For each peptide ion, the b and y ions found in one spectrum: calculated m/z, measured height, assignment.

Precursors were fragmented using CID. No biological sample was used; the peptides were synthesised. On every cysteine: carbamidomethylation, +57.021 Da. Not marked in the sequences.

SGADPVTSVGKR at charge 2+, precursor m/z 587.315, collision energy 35
175.1190	2	y1
216.0979	7	b3
303.2139	1	y2
324.1954	2	y6^2
331.1248	27	b4
360.2354	10	y3
373.7296	1	y7^2
422.2560	100	y8^2
428.1776	2	b5
459.3038	6	y4
479.7694	23	y9^2
515.2880	7	y10^2
527.2460	8	b6
543.7988	4	y11^2
546.3358	17	y5
628.2937	5	b7
647.3835	38	y6
715.3257	2	b8
746.4519	9	y7
814.3941	3	b9
843.5047	86	y8
958.5316	5	y9
999.5106	1	b11

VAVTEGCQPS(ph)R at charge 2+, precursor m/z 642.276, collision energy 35
270.1812	2	b3
342.1173	2	y2
371.2289	2	b4
439.1701	6	y3
457.1653	2	y7^2
500.2715	6	b5
507.6891	8	y8^2
557.2930	9	b6
567.2286	3	y4
592.7419	100	y10^2
717.3236	2	b7
784.2808	9	y6
845.3822	8	b8
913.3234	3	y7
1014.3710	6	y8
1113.4395	1	y9

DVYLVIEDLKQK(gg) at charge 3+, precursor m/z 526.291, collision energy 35
215.1026	7	b2
494.2771	2	y7^2
517.3093	1	y3
543.8113	3	y8^2
600.3533	3	y9^2
681.8850	100	y10^2
703.4025	2	b6

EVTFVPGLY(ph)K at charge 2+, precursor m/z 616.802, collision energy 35
229.1183	3	b2
329.1540	2	y5^2
330.1660	2	b3
390.1425	7	y2
452.2224	1	y7^2
477.2344	3	b4
503.2265	11	y3
552.2805	3	y9^2
560.2480	6	y4
576.3028	21	b5
657.3008	100	y5
756.3691	20	y6
843.4611	2	b8
903.4376	6	y7
1004.4853	13	y8
1086.4907	3	b9
1103.5537	2	y9

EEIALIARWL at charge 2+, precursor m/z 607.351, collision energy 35
259.0925	5	b2
318.1812	27	y2
372.1765	8	b3
443.2137	11	b4
448.7636	9	b8^2
474.2823	34	y3
478.3080	4	y8^2
541.8033	55	b9^2
545.3195	100	y4
556.2977	30	b5
658.4035	72	y5
669.3818	28	b6
740.4189	16	b7
771.4875	29	y6
842.5247	23	y7
896.5200	67	b8
955.6088	10	y8
1082.5994	9	b9

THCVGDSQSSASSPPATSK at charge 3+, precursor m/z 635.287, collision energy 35
234.1448	2	y2
239.1139	2	b2
300.6712	2	y6^2
335.1925	5	y3
344.1872	1	y7^2
379.1503	2	b7^2
387.7032	2	y8^2
443.1796	5	b8^2
466.7378	2	y10^2
486.6956	14	b9^2
498.2129	2	b4
503.2824	6	y5
510.2538	5	y11^2
530.2116	12	b10^2
555.2344	2	b5
565.7302	45	b11^2
574.2831	1	y12^2
600.3351	100	y6
609.2462	32	b12^2
617.7991	14	y13^2
652.7622	36	b13^2
670.2614	5	b6
687.3672	34	y7
701.2886	1	b14^2
703.8234	2	y15^2
757.2933	4	b7
774.3992	60	y8
785.3336	6	b16^2
833.3729	2	y17^2
835.8574	10	b17^2
845.4363	15	y9
879.3734	2	b18^2
885.3519	6	b8
932.4683	6	y10
972.3840	2	b9
1019.5004	2	y11
1059.4160	2	b10

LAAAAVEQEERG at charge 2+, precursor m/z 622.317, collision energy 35
185.1284	3	b2
232.1404	6	y2
256.1656	8	b3
327.2027	10	b4
361.1830	12	y3
398.2398	20	b5
459.2198	2	y8^2
490.2256	14	y4
494.7383	1	y9^2
497.3082	27	b6
530.2569	19	y10^2
565.7755	2	y11^2
584.8015	100	b11^2
626.3508	1	b7
747.3268	73	y6
754.4094	10	b8
846.3952	56	y7
883.4520	10	b9
917.4323	33	y8
988.4694	12	y9
1012.4946	9	b10
1059.5065	12	y10

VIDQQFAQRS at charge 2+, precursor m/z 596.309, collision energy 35
213.1598	9	b2
262.1510	16	y2
328.1867	7	b3
390.2096	21	y3
432.7198	4	y7^2
456.2453	6	b4
461.2467	36	y4
490.2332	12	y8^2
543.7881	100	b9^2
546.7753	9	y9^2
584.3038	12	b5
608.3151	44	y5
731.3723	16	b6
736.3737	23	y6
802.4094	11	b7
864.4323	14	y7
930.4680	16	b8
979.4592	64	y8

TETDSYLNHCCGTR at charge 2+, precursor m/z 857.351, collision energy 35
276.1666	2	y2
332.1452	2	b3
333.1881	5	y3
447.1722	6	b4
452.6793	3	y7^2
493.2188	17	y4
509.2213	2	y8^2
534.2042	3	b5
590.7529	9	y9^2
634.2690	100	y10^2
653.2494	60	y5
691.2610	13	b11^2
691.7824	9	y11^2
697.2675	5	b6
719.7717	2	b12^2
742.3063	90	y12^2
770.2956	2	b13^2
790.3083	73	y6
806.8276	5	y13^2
810.3516	9	b7
904.3513	97	y7
924.3945	3	b8
1017.4353	71	y8
1061.4534	24	b9
1180.4987	24	y9
1221.4841	9	b10
1267.5306	17	y10
1381.5148	7	b11
1382.5576	8	y11
1438.5361	2	b12
1483.6052	6	y12
1539.5839	4	b13

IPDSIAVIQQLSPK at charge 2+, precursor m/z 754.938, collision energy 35
244.1656	10	y2
326.1711	3	b3
331.1976	33	y3
413.2031	12	b4
444.2816	4	y4
456.7793	3	y8^2
526.2871	15	b5
572.3402	14	y5
597.3243	15	b6
649.8694	2	y12^2
696.3926	25	b7
698.3958	38	y13^2
700.3988	39	y6
809.4767	11	b8
813.4828	68	y7
912.5513	48	y8
937.5353	9	b9
983.5884	100	y9
1065.5939	14	b10
1096.6725	12	y10
1178.6780	41	b11
1183.7045	11	y11
1265.7100	11	b12
1298.7314	14	y12
1395.7842	3	y13

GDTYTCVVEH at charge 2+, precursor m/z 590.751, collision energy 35
274.1034	14	b3
285.1194	7	y2
372.6709	5	y6^2
384.1878	34	y3
437.1667	12	b4
454.2025	6	y7^2
483.2562	16	y4
504.7264	40	y8^2
538.2144	23	b5
562.2399	3	y9^2
643.2868	52	y5
698.2450	7	b6
744.3345	100	y6
797.3134	15	b7
896.3818	8	b8
907.3978	27	y7
1008.4455	5	y8
1025.4244	4	b9